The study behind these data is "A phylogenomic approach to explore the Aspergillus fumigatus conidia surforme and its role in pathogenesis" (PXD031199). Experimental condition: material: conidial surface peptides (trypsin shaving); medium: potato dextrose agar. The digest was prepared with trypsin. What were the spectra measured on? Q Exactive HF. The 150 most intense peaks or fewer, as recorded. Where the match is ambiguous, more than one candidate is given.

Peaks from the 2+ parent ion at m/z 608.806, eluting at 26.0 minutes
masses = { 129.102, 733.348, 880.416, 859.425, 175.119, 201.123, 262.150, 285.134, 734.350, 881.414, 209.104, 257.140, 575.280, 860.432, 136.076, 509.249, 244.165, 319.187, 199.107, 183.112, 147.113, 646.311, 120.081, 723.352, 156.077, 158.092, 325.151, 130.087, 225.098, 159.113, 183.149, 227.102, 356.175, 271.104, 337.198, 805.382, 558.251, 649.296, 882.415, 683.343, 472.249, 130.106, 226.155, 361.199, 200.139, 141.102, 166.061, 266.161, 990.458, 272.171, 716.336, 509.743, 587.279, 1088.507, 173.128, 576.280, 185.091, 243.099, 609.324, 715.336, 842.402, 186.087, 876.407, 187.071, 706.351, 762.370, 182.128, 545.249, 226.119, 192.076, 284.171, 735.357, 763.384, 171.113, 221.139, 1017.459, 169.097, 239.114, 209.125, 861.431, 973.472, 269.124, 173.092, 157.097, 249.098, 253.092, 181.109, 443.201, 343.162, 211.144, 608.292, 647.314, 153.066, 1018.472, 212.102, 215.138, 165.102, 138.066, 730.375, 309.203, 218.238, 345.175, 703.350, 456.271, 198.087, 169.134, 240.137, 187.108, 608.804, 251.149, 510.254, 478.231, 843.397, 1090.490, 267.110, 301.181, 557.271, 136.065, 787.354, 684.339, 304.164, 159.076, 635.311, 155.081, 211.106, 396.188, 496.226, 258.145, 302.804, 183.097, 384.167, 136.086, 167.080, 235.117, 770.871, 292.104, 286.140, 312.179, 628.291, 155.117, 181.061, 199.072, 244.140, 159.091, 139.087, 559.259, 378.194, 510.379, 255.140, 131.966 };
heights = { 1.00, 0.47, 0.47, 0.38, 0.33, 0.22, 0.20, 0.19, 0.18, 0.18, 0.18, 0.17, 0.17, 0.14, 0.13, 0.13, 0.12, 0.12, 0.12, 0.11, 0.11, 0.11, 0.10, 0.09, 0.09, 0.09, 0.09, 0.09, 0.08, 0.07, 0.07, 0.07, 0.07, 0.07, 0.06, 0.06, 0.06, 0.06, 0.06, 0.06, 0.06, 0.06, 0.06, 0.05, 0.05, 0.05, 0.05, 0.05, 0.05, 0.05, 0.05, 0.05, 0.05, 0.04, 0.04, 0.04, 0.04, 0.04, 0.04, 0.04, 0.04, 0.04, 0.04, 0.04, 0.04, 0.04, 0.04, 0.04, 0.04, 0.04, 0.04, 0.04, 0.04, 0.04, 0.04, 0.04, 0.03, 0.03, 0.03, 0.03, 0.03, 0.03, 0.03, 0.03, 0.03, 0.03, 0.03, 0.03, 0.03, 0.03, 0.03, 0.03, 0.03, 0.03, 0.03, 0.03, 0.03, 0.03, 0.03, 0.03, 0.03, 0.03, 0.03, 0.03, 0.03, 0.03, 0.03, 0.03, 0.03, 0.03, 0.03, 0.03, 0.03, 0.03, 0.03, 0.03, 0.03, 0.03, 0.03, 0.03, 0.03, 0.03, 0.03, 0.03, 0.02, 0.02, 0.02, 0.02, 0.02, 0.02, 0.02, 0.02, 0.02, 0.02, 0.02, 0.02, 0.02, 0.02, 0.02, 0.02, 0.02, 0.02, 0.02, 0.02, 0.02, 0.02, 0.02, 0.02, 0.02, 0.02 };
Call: KAHFSAPSSER (very strong, 99%)
Formula: C52H81N17O17
Bonds covered: 9 of 10
What each peak is:
| m/z | ion |
|---|---|
| 120.081 | imm F |
| 158.092 | y1-17 |
| 175.119 | y1 |
| 182.128 | b2-18 |
| 183.112 | b2-17 |
| 200.139 | b2 |
| 304.164 | y2 |
| 309.203 | a3 |
| 319.187 | b3-18 |
| 337.198 | b3 |
| 343.162 | int SAPS |
| 356.175 | int AHF |
| 443.201 | int AHFS |
| 478.231 | y4 |
| 557.271 | y5-18 |
| 558.251 | y5-17 |
| 559.259 | y5-17+i |
| 575.280 | y5 |
| 576.280 | y5+i |
| 608.804 | p(2+) |
| 646.311 | y6 |
| 647.314 | y6+i |
| 715.336 | y7-18 |
| 733.348 | y7 |
| 734.350 | y7+i |
| 735.357 | y7+2i |
| 880.416 | y8 |
| 881.414 | y8+i |
| 882.415 | y8+2i |
| 1088.507 | y10 |